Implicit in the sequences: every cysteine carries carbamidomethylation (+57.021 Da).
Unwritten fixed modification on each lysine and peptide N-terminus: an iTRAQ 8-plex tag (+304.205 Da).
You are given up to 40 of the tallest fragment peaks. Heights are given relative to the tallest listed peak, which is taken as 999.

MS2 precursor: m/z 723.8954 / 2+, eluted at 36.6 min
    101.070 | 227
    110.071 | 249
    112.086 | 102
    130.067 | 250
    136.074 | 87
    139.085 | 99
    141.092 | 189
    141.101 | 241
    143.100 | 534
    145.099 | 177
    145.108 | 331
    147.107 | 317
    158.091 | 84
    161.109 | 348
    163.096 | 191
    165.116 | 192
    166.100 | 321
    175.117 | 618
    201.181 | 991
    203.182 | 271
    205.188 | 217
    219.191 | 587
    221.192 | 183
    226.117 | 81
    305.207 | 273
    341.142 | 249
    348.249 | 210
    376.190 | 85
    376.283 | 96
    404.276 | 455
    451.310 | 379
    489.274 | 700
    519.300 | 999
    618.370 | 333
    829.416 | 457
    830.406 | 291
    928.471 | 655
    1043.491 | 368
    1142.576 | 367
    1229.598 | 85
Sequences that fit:
* VDVPQDLSNR	99%
PTMs: only the fixed ones
Explained intensity: 44%
Bonds covered: 6 of 9
Explained peaks: b2 at 519.300; y4 at 489.274; y8 at 928.471; y1 at 175.117; y7 at 829.416; b1 at 404.276; y9 at 1043.491; b3 at 618.370; whole tag at 305.207; int(PQD) at 341.142; Q immonium at 101.070; R-NH3 immonium at 112.086; a1 at 376.283; y3 at 376.190; y1-NH3 at 158.091

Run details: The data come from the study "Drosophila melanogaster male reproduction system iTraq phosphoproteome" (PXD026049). Sample organism: Drosophila melanogaster. Conditions of this sample: material: male reproductive system (testis, accessory gland, ejaculatory duct, ejaculatory bulb); extract: TiO2 phosphopeptide enrichment; mixed conditions: Wolbachia wMel-infected and uninfected males, 3 replicates each. The proteins underwent trypsin digestion. Acquisition details: instrument Q Exactive HF, fragmentation HCD.